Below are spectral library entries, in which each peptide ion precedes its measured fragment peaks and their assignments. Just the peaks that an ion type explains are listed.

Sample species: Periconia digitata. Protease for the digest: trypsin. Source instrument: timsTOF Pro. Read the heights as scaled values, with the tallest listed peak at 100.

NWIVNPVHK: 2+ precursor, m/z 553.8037
(266.16, 7) y2-H2O, (273.13, 11) a2
(301.12, 5) b2, (311.17, 1) internal VNP
(397.19, 1) b3-NH3, (403.74, 5) y7²⁺
(414.21, 14) b3, (480.29, 17) y4
(513.27, 5) b4, (577.31, 7) y5-NH3
(594.33, 33) y5, (693.40, 100) y6
(806.48, 95) y7, (992.55, 5) y8
Probability correct: 0.99

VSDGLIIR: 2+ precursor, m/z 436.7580
(260.08, 1) internal SDG, (288.20, 1) y2
(401.28, 5) y3, (514.37, 3) y4
(571.39, 30) y5, (686.41, 65) y6
(755.43, 10) y7-H2O, (773.45, 100) y7
Probability correct: 0.99

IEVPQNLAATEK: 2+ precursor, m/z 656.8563
(243.13, 1) b2, (342.20, 2) b3
(439.25, 1) b4, (448.24, 1) y4
(477.74, 3) y9-NH3²⁺, (519.27, 3) y5
(746.39, 8) y7, (874.47, 1) y8
(953.50, 3) y9-H2O, (971.51, 100) y9
(1053.56, 1) y10-NH3, (1070.57, 25) y10
(1199.62, 3) y11
Probability correct: 0.99